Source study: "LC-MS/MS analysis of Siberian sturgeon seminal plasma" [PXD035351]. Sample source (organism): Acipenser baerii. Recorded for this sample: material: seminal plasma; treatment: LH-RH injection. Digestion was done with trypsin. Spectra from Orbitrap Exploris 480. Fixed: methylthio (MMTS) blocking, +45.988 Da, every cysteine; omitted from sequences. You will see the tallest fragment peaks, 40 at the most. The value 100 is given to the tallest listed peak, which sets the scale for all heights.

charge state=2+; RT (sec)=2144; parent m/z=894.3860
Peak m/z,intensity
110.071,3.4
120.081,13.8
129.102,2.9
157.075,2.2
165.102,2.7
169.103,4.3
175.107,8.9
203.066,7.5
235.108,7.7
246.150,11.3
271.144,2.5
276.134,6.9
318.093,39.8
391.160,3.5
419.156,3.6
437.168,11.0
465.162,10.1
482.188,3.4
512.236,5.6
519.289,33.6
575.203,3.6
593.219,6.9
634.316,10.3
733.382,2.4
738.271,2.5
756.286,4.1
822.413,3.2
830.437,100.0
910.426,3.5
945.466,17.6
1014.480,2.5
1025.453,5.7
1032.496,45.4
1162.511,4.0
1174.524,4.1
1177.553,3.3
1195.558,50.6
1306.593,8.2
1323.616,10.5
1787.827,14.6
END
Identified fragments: y5+ at 519.29, y6+ at 634.32, y7+ at 733.38, y8+ at 830.44, y9+ at 945.47, y10+ at 1032.50, y11+ at 1195.56, y12+ at 1323.62, b2+ at 203.07, b3+ at 318.09, b4+ at 465.16, b5+ at 593.22, b6+ at 756.29, y10-H2O+ at 1014.48, y11-H2O+ at 1177.55, y12-NH3+ at 1306.59, b6-H2O+ at 738.27, a4+ at 437.17, internal FQ at 276.13, internal DFQ at 391.16, imm F at 120.08
Best hit: SDDFQYSDPVDGSISR
Probability correct: 99%
Other possibilities: none
Modified residues: none | Monoisotopic mass: 1786.7646 Da | Error: -4.0 ppm | Intensity explained: 80% | Bond coverage: 10 of 15 | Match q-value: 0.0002 | Measured neutral mass: 1786.757 Da | Order not shown by the fragments: S1-D2, G12-R16